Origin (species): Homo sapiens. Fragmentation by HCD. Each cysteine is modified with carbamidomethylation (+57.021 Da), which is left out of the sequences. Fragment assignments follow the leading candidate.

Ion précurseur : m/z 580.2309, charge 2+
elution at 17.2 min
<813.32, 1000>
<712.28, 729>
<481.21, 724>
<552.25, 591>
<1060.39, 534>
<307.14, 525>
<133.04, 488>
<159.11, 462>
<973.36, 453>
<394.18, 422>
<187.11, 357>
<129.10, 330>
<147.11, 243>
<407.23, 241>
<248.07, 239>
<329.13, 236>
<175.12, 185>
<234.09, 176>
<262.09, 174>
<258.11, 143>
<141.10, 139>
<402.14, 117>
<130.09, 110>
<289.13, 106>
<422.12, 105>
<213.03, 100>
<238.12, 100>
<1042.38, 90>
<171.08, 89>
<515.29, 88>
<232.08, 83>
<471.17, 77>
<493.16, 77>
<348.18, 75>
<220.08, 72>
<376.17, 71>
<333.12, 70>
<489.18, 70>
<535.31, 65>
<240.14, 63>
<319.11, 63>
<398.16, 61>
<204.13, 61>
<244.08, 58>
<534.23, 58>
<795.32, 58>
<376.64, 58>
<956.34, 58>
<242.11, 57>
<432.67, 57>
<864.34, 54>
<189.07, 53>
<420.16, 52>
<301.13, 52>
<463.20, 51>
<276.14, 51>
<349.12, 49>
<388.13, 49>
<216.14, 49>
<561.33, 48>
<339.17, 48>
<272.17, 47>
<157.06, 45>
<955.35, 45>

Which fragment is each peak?
129.10	y1-H2O
130.09	y1-NH3
133.04	Imm-C(cam)
147.11	y1
159.11	a2
187.11	b2
220.08	internal SC-CO
232.08	internal CA
234.09	internal CT-CO
244.08	internal CT-H2O
248.07	internal SC
262.09	internal CT
289.13	y2-H2O
307.14	y2
319.11	internal CAS
329.13	b3-H2O
333.12	internal TCA
349.12	internal SCT
376.17	y3-H2O
394.18	y3
398.16	y7-H2O++
420.16	internal TCAS
422.12	internal CTC
463.20	y4-H2O
481.21	y4
493.16	internal CTCA
534.23	y5-H2O
552.25	y5
712.28	y6
795.32	y7-H2O
813.32	y7
956.34	y8-NH3
973.36	y8
1042.38	y9-H2O
1060.39	y9

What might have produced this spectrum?
VSCTCASSCK
Est. probability: 99%

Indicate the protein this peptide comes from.
Metallothionein-1G (MT1G, P13640), residues 12 to 21.

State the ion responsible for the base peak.
The peak at m/z 813.32 is the ion y7, which here means the last 7 residues (TCASSCK), charge 1+.

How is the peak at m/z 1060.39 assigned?
Peak at m/z 1060.39, assigned y9: the last 9 residues (SCTCASSCK), charge 1+.

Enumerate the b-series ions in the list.
b2.